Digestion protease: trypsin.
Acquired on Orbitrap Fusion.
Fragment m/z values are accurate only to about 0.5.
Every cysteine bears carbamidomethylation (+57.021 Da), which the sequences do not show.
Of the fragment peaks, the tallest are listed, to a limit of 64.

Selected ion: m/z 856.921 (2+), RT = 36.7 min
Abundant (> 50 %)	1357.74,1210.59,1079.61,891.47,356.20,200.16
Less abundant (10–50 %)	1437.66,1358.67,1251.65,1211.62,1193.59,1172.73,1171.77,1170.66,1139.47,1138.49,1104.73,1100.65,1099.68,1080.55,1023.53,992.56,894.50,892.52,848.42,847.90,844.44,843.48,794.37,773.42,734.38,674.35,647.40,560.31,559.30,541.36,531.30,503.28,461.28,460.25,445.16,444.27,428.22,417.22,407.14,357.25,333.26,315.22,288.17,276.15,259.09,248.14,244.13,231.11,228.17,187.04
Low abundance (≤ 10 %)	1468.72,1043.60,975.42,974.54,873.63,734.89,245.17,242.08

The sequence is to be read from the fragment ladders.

With m/z 856.921 and charge 2+, the precursor has a neutral mass of 1711.827 Da.

Reading from the C-terminal end, the y series starts at water plus a proton (19.018):
y 333.26: +314.24 = perhaps K/Q + W (order unknown)
y 461.28: +128.02 = K/Q
y 560.31: +99.03 = V
y 647.40: +87.09 = S
y 794.37: +146.97 = F
y 891.47: +97.10 = P
y 992.56: +101.09 = T
y 1079.61: +87.05 = S
y 1210.59: +130.98 = M
y 1357.74: +147.15 = F
Last y ion to whole peptide (MH+): 355.09 = a stretch that the mass alone does not identify

In the b series, reading runs from the N-terminus and begins at a proton (1.007):
b2 228.17: +227.16 = perhaps A + R, or K/Q + V, or L/I + N (order unknown)
b3 356.20: +128.03 = K/Q
b4 503.28: +147.08 = F

What the steps support is [227.16](K/Q)FMSTPFSV(K/Q)[314.24]; they leave the rest open.

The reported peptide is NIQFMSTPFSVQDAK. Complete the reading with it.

227.16 = NI (calculated 227.127)
314.24 = DAK (calculated 314.159)
Peptide mass: 1711.824 Da (calculated).

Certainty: secure, 99%
Peak labels: y8 = 891.47, a2 = 200.16, y10 = 1079.61, y11 = 1210.59, b3 = 356.20, y12 = 1357.74, y8 isotope = 892.52, prec-H2O++ = 847.90, b4 = 503.28, y4 = 461.28, b2 = 228.17, y11 isotope = 1211.62, y10 isotope = 1080.55, y12 isotope = 1358.67, y9 = 992.56, y5 = 560.31, y6 = 647.40, y11-NH3 = 1193.59, y7 = 794.37, b3 isotope = 357.25, y3-H2O = 315.22, y3 = 333.26, y4-NH3 = 444.27, y13-NH3 = 1468.72, y9-H2O = 974.54